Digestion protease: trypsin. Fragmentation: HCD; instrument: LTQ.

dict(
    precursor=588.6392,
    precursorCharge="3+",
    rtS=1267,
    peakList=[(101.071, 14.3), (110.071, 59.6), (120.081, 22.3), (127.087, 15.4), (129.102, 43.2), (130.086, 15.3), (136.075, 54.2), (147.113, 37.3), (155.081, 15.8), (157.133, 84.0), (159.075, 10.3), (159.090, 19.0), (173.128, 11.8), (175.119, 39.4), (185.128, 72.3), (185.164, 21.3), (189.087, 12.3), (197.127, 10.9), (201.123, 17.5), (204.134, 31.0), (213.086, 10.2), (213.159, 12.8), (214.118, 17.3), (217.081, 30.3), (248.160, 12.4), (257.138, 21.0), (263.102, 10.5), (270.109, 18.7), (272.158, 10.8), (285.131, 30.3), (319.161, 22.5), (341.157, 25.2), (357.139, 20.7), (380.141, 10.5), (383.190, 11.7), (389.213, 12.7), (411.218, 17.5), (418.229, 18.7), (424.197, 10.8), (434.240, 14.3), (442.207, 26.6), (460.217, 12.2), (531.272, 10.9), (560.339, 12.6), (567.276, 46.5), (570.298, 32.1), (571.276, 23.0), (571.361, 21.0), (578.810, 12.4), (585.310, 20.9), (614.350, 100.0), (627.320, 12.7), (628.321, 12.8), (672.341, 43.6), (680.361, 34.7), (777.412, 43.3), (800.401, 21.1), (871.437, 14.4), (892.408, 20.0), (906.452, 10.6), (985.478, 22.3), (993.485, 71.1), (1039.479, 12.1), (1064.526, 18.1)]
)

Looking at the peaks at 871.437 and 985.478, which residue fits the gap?
The distance between the peaks is 114.041, which fits the residue mass of asparagine (N), 114.043.

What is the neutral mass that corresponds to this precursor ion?
Result 1762.896 Da; calc: (m/z − 1.00728) × 3.

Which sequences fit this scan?
PGDSPIIVNAQSSSVHR
Probability correct: 99%

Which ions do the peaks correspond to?
101.071 is immonium Q, 110.071 is immonium H, 127.087 is a2, 155.081 is b2, 175.119 is y1, 270.109 is b3, 357.139 is b4, 567.276 is b6, 585.310 is y5, 672.341 is y6, 680.361 is b7, 800.401 is y7, 871.437 is y8, 985.478 is y9